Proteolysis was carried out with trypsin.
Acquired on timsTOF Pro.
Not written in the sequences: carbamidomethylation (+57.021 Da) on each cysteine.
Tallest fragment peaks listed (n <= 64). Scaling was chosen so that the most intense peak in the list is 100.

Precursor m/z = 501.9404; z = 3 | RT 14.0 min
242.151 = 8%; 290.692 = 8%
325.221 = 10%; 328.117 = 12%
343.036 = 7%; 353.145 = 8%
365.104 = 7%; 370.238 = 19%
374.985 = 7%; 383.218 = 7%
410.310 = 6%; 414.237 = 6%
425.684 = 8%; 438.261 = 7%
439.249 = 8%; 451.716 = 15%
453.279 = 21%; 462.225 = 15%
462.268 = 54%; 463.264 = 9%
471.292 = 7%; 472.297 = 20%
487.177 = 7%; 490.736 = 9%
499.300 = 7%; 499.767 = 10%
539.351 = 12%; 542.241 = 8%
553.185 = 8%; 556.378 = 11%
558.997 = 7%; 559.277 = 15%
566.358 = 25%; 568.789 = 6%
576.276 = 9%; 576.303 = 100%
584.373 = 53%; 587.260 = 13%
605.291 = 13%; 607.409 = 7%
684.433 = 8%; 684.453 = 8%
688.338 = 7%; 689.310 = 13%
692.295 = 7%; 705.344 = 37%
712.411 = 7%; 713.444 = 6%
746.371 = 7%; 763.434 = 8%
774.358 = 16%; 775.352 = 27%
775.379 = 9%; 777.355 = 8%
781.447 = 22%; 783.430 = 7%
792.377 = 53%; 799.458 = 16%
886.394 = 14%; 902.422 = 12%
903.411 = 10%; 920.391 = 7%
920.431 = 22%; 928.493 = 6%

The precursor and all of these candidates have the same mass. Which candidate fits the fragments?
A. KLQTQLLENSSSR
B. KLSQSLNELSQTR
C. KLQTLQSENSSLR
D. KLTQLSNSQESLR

The peptide is KLQTLQSENSSLR (C).

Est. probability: 99%
Identified fragments:
y5	576.303
y4	462.268
y7	792.377
b5	584.373
y6	705.344
y7-NH3	775.352
b5-H2O	566.358
b7-H2O	781.447
y8	920.431
b4-H2O	453.279
b3	370.238
y7-H2O	774.358
b7	799.458
y8-H2O^2	451.716
y5-NH3	559.277
y8-H2O	902.422
a5	556.378
y8-NH3	903.411
b4	471.292
b8	928.493